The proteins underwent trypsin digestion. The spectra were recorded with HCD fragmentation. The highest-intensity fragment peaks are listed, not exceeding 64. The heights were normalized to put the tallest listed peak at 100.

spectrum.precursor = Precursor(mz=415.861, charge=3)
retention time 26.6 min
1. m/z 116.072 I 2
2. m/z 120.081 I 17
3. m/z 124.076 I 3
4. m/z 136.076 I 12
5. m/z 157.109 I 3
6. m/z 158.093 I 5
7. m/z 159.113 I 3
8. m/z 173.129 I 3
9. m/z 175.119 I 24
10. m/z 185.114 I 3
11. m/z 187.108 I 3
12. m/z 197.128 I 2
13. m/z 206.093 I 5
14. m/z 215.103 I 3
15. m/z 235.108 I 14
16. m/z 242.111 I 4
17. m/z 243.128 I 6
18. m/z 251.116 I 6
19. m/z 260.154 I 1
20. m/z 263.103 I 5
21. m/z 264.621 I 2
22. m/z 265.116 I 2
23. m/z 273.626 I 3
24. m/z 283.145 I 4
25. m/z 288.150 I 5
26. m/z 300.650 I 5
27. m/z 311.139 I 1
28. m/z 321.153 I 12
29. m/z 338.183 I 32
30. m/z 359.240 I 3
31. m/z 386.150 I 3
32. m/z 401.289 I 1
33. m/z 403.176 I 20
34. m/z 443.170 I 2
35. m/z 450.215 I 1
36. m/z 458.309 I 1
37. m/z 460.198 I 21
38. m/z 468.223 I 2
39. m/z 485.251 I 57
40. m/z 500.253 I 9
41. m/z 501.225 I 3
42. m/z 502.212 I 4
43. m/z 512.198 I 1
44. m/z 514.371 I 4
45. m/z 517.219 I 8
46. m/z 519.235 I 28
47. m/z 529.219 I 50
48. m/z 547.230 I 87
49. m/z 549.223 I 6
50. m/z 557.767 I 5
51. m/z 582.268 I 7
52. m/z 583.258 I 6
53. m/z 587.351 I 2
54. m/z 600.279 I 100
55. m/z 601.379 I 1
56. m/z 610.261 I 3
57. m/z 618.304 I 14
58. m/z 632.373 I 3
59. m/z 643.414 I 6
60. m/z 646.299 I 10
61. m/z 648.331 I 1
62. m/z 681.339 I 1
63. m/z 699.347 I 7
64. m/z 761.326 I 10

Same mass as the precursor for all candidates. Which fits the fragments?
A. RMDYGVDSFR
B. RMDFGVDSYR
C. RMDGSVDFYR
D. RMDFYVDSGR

Candidate C, RMDGSVDFYR. Matched b and y ion counts: 3 for A, 4 for B, 12 for C and 3 for D.

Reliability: confident
Fragment annotation: imm F = 120.081, imm Y = 136.076, y1-H2O = 157.109, y1-NH3 = 158.093, internal SV-CO = 159.113, y1 = 175.119, internal SV = 187.108, internal VD = 215.103, internal DF-CO = 235.108, y3^2+ = 243.128, a2 = 260.154, internal DF = 263.103, b5-H2O^2+ = 265.116, internal FY-CO = 283.145, b2 = 288.150, internal FY = 311.139, y2-NH3 = 321.153, y2 = 338.183, b3-NH3 = 386.150, b3 = 403.176, b4-NH3 = 443.170, b4 = 460.198, y3-NH3 = 468.223, y3 = 485.251, a5 = 519.235, b5-H2O = 529.219, b5 = 547.230, y4-H2O = 582.268, y4-NH3 = 583.258, y4 = 600.279, a6 = 618.304, b6 = 646.299, y5-H2O = 681.339, y5 = 699.347, b7 = 761.326